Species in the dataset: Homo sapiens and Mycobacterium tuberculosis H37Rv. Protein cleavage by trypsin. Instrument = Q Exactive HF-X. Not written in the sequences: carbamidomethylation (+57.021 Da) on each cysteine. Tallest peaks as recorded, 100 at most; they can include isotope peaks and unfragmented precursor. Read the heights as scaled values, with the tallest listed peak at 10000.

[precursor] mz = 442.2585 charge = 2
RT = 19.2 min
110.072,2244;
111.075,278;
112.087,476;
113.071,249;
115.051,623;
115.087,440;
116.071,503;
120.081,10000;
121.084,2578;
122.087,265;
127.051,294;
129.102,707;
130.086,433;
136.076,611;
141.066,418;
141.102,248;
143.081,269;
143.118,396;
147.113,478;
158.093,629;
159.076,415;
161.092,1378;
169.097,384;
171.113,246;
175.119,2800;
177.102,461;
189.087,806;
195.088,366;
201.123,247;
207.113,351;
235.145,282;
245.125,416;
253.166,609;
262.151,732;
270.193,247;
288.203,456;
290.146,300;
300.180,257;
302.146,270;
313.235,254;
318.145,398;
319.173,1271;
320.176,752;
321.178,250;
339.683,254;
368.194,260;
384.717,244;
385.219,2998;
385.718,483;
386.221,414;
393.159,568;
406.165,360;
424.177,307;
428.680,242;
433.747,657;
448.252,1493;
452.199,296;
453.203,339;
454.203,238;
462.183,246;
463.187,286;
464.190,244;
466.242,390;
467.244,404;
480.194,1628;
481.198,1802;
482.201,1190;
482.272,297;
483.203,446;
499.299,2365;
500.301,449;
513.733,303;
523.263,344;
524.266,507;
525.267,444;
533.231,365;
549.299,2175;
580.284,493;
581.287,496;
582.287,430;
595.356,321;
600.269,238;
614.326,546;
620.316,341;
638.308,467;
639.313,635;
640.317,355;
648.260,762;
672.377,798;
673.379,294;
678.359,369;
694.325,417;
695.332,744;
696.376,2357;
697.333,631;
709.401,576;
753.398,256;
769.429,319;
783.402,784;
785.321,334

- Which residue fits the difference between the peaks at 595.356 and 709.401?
  Gap 114.045: asparagine (N), residue mass 114.043.

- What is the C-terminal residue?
  R, arginine.

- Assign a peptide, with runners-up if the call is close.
  LRDPLNR
Probability correct: 0.95

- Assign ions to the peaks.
  175.119 → y1
499.299 → y4
614.326 → y5
270.193 → b2
385.219 → b3
482.272 → b4
595.356 → b5
709.401 → b6
158.093 → y1-NH3
753.398 → y6-NH3
253.166 → b2-NH3
368.194 → b3-NH3
433.747 → parent-NH3²⁺
112.087 → imm R-NH3
386.221 → b3 13C
500.301 → y4 13C
Likely co-fragmented peptide: HGGGGGGFGGGGFGSR/3 at m/z 440.87, with b2 195.088, y2 262.151, y3 319.173, y4 466.242, b7 480.194, y5 523.263, y6 580.284, y8 694.325